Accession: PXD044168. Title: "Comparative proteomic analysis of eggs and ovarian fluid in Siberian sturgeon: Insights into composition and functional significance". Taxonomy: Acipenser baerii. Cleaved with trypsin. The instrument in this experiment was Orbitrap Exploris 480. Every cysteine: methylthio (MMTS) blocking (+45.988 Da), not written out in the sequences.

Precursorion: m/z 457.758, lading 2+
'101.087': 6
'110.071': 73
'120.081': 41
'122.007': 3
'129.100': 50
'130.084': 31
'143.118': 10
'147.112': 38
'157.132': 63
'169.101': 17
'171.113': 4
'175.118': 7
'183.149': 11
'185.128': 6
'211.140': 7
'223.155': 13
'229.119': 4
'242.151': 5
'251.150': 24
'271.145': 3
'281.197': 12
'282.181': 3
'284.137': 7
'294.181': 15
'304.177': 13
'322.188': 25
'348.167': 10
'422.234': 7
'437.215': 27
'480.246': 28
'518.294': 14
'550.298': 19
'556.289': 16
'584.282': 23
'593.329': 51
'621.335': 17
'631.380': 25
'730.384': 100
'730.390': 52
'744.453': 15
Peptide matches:
1. AIHLDAFK	99%
Monoisotopic mass: 913.5022 Da | Explained intensity: 61% | Bonds covered: 7 of 7 | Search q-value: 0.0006
Fragment matches:
mz,ion
110.071,immonium H
120.081,immonium F
130.084,y1-NH3
147.112,y1
157.132,a2
185.128,b2
223.155,int IH-CO
229.119,int LD
251.150,int IH
294.181,y2
304.177,b3-H2O
322.188,b3
422.234,y7^2
437.215,int HLDA
480.246,y4
550.298,b5
593.329,y5
621.335,b6
730.390,y6